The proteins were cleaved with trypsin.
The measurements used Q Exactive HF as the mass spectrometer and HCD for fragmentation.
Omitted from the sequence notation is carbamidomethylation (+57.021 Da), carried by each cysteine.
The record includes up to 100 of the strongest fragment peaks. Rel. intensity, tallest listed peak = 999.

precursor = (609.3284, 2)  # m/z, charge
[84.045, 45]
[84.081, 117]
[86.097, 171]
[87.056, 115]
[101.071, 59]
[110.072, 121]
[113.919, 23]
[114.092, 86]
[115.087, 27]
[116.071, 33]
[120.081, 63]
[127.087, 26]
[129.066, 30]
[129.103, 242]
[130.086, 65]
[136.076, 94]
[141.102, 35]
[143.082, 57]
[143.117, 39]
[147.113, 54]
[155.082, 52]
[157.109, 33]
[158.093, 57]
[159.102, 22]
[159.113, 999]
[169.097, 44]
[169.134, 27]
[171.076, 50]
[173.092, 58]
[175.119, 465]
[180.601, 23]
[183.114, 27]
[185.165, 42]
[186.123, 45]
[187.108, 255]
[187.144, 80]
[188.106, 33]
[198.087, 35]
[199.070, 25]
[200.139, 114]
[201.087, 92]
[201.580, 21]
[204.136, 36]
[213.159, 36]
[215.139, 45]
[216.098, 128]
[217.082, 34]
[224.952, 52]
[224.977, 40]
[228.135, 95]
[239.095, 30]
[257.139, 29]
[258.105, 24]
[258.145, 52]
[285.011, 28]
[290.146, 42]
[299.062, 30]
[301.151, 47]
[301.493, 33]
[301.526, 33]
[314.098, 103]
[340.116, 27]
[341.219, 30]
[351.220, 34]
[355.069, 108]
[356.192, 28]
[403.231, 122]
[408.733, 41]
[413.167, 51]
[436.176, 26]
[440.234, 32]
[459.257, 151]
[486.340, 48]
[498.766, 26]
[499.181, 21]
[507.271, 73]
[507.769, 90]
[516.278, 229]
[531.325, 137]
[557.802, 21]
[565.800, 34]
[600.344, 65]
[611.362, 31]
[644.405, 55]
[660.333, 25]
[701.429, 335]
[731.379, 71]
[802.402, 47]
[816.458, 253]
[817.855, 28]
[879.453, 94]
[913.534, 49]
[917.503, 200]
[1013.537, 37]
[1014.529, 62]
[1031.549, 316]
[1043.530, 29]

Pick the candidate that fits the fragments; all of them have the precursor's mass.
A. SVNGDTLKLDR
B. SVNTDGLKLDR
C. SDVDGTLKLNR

Option B.

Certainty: confident
Assigned peaks: 175.12: y_1; 290.15: y_2; 403.23: y_3; 531.33: y_4; 644.41: y_5; 701.43: y_6; 351.22: y_6^2; 816.46: y_7; 408.73: y_7^2; 917.50: y_8; 459.26: y_8^2; 1031.55: y_9; 516.28: y_9^2; 187.11: b_2; 301.15: b_3; 1043.53: b_10; 157.11: y_1-H2O; 158.09: y_1-NH3; 1013.54: y_9-H2O; 1014.53: y_9-NH3; 507.27: y_9-H2O^2; 507.77: y_9-NH3^2; 169.10: b_2-H2O; 159.11: a_2; 198.09: internal NT-H2O; 199.07: internal TD-H2O; 216.10: internal NT; 217.08: internal TD; 84.08: K-NH3 immonium; 86.10: L/I immonium; 87.06: N immonium